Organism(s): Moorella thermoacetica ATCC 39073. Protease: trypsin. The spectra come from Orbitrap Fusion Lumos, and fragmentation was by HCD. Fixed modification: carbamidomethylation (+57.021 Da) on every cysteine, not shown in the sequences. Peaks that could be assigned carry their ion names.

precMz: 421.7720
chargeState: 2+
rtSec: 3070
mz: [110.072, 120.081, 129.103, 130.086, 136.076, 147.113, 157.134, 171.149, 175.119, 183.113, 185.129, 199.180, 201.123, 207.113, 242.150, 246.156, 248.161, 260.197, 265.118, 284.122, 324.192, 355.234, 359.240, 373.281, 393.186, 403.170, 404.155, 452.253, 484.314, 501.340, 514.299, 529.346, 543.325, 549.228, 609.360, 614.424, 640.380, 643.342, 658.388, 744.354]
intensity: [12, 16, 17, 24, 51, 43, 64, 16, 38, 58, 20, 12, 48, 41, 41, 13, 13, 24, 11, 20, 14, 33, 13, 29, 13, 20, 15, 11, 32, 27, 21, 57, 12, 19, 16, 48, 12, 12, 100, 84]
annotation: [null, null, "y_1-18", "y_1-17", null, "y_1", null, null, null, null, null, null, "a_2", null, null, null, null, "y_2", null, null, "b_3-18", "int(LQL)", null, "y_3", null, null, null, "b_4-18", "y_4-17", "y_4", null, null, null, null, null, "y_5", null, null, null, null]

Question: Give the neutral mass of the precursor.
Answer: M = (m/z − 1.00728) × 2 = 841.529 Da.

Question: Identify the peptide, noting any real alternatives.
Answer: EVLQLIK
Probability correct: 0.99

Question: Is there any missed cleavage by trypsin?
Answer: None were missed.

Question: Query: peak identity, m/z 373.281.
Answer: The ion observed at m/z 373.281 is y_3. It represents the last 3 residues (LIK), charge 1+.

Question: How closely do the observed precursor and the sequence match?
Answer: By calculation the m/z is 421.7709, which means an error of +2.5 ppm.

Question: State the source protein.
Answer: Sulfonate/nitrate transport system ATP-binding protein (Moth_0414, Q2RLE4), residues 85 to 91; the same sequence is also encoded elsewhere (other genes: 1).